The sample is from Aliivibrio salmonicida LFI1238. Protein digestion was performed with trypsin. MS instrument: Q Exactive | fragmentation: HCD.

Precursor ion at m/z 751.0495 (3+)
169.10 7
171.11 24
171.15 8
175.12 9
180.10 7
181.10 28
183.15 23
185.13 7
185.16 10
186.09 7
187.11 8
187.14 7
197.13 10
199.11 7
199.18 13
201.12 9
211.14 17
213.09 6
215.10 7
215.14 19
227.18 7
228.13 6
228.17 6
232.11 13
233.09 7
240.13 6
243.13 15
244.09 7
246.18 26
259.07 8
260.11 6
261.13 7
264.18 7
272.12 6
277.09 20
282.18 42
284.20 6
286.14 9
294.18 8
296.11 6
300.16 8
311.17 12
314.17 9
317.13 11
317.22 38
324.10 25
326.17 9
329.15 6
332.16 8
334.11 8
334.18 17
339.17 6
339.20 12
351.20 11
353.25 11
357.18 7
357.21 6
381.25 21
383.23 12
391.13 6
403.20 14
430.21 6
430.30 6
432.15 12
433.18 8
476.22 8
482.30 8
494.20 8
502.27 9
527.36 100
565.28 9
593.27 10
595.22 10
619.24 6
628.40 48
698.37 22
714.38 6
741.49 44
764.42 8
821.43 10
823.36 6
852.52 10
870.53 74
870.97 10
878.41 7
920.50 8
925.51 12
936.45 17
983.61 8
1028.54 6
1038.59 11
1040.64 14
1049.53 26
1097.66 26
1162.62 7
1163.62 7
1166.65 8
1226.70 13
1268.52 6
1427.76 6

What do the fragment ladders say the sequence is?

For precursor m/z 751.0495 and charge 3+: neutral mass 2250.127 Da.

From the C-terminus, the y series, with water plus one proton (19.018) as its origin:
y2 246.18: +227.16 = a gap that fits K + V (order open)
y3 317.22: +71.04 = A
y4 430.30: +113.08 = L/I
y5 527.36: +97.06 = P
y6 628.40: +101.04 = T
y7 741.49: +113.09 = L/I
y8 870.53: +129.04 = E
y9 983.61: +113.08 = L/I
y10 1040.64: +57.03 = G
y11 1097.66: +57.02 = G
y12 1226.70: +129.04 = E
Delta mass, final y ion to intact peptide (MH+): 1024.43 = unidentified residues

b ions, from the N-terminus, starting at a proton (1.007):
b2 171.11: +170.10 = a gap that fits A + V, or G + L/I (order open)
b3 334.18: +163.07 = Y
b4 494.20: +160.02 = C(+57.02)
b5 593.27: +99.07 = V
b? 878.41: +285.14 = a gap that fits E + R, or V + W (order open)
b? 1268.52: +390.11 = unidentified residues

Between the cleavages of b 878.41 and y 1226.70, by the precursor mass: 147.03 = M(+15.99)

What the steps support is <gap 170.10>YC[Carbamidomethyl]V<gap 285.14>M[Oxidation]EGGLELTPLA<gap 227.16>; they leave the rest open. L is written for L/I.

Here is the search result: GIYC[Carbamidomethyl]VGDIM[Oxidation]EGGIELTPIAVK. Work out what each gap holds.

170.10 = GI (calculated 170.106)
285.14 = GDI (calculated 285.132)
227.16 = VK (calculated 227.163)
Its calculated mass is 2250.128 Da, and the precursor gives 2250.127.

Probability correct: 0.99
Ions assigned:
ion	m/z
b2	171.11
int(GGI)	228.13
y2-H2O	228.17
int(EGG)	244.09
y2	246.18
y5²⁺	264.18
int(VGD)	272.12
int(PIA)	282.18
int(IAV)	284.20
int(GDI)	286.14
int(GIE)	300.16
int(C[Carbamidomethyl]VG)	317.13
y3	317.22
int(M[Oxidation]EG)	334.11
b3	334.18
int(EGGI)	357.18
int(PIAV)	381.25
int(TPIA)	383.23
int(M[Oxidation]EGG)	391.13
y4	430.30
int(C[Carbamidomethyl]VGD)	432.15
int(GDIM[Oxidation])	433.18
b4	494.20
y5	527.36
a5	565.28
b5	593.27
y6	628.40
y7	741.49
y8-H2O	852.52
y8	870.53
b8	878.41
y9	983.61
y10	1040.64
y11	1097.66
y12	1226.70
b12	1268.52